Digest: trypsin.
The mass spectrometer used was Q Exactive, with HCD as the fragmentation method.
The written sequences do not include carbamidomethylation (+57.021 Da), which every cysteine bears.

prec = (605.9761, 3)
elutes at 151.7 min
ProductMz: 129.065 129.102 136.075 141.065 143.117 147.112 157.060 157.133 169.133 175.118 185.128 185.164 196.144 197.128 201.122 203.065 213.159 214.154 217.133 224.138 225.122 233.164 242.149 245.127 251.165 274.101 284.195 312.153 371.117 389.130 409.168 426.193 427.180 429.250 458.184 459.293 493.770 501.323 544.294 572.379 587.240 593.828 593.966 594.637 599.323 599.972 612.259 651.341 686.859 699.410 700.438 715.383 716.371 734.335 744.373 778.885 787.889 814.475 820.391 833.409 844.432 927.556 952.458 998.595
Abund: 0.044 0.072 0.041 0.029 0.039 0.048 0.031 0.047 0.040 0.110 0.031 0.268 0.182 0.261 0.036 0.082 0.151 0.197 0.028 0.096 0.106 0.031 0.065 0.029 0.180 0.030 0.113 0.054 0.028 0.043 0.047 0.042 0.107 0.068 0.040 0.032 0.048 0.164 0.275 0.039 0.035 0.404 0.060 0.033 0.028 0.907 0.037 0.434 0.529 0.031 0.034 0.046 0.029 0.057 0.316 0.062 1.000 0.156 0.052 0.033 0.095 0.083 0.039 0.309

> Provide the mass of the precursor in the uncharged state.
Multiplying (m/z − 1.00728) by 3 gives a neutral mass of 1814.906 Da.

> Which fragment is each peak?
y1 = 175.118 | internal-LS = 201.122 | internal-SD = 203.065 | a2 = 214.154 | b2-H2O = 224.138 | b2-NH3 = 225.122 | b2 = 242.149 | y4++ = 251.165 | internal-SDA = 274.101 | b3-NH3 = 312.153 | internal-SDAD = 389.130 | b4-H2O = 426.193 | b4-NH3 = 427.180 | y7++ = 429.250 | y8++ = 493.770 | y4 = 501.323 | y9++ = 544.294 | y10++ = 593.828 | y5-NH3 = 599.323 | prec-H2O+++ = 599.972 | b6-H2O = 612.259 | y11++ = 651.341 | y12++ = 686.859 | y13++ = 744.373 | y14-H2O++ = 778.885 | y14++ = 787.889 | y15++ = 844.432

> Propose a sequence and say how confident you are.
#1 QLSDADVTEQIDGLRR | confident, 99%

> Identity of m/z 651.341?
That peak, m/z 651.341, is y11++: the last 11 residues (DVTEQIDGLRR), charge 2+.

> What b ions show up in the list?
b2.

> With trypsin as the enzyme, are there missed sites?
The sequence shows 1: after R15.

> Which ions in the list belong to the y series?
y1, y4, y7, y8, y9, y10, y11, y12, y13, y14 and y15.